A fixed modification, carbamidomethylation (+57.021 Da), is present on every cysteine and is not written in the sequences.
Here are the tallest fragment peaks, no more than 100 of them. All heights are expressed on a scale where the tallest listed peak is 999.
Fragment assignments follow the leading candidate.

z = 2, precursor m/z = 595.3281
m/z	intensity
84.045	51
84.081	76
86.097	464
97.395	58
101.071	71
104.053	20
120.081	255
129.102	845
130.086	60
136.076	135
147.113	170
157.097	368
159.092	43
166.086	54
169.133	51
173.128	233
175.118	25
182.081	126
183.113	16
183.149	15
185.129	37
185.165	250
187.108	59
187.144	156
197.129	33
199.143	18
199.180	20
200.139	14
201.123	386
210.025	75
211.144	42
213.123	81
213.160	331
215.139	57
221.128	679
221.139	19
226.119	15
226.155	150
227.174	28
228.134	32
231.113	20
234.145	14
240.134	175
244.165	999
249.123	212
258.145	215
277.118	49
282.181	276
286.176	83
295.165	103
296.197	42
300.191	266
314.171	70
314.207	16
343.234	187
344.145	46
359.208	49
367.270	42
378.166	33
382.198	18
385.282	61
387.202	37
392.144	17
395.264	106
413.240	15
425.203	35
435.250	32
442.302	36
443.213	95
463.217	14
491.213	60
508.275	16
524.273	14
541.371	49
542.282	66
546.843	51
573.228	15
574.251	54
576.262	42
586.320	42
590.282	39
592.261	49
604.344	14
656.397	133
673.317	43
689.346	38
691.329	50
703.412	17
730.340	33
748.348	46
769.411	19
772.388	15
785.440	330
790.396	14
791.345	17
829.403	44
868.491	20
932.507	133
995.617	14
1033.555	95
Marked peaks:
mz,ion
147.113,y1
244.165,y2
343.234,y3
442.302,y4
541.371,y5
656.397,y6
785.440,y7
932.507,y8
1033.555,y9
157.097,b2
258.145,b3
748.348,b7
130.086,y1-NH3
226.155,y2-H2O
508.275,y9-H2O^2
240.134,b3-H2O
387.202,b4-H2O
730.340,b7-H2O
829.403,b8-H2O
129.102,a2
586.320,parent-H2O^2
169.133,internal VP-CO
173.128,internal VT-CO
183.113,internal VT-H2O
197.129,internal VP
199.143,internal VV
201.123,internal VT
221.128,internal TF-CO
231.113,internal TF-H2O
249.123,internal TF
277.118,internal FE
296.197,internal VVP
314.171,internal DVV
344.145,internal EDV
378.166,internal TFE
392.144,internal FED
395.264,internal VVVP
413.240,internal DVVV
443.213,internal EDVV
491.213,internal FEDV
84.045,imm E-H2O
84.081,imm K-NH3
120.081,imm F
Possible peptides:
1. GVTFEDVVVPK (confidence 0.99)
Share of listed intensity explained: 64%; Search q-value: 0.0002; Order not fixed by the main ion series: G1-V2

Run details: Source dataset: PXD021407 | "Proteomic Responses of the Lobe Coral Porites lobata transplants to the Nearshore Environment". The biological material was derived from Porites lobata. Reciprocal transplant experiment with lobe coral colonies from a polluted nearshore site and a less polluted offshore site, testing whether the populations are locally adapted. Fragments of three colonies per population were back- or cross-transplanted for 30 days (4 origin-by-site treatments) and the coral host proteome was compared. Sample conditions: material: coral fragment; extract: host S9 post-mitochondrial protein fraction, tryptic digest. Digested with trypsin. Note that the data were acquired on Q Exactive with HCD fragmentation.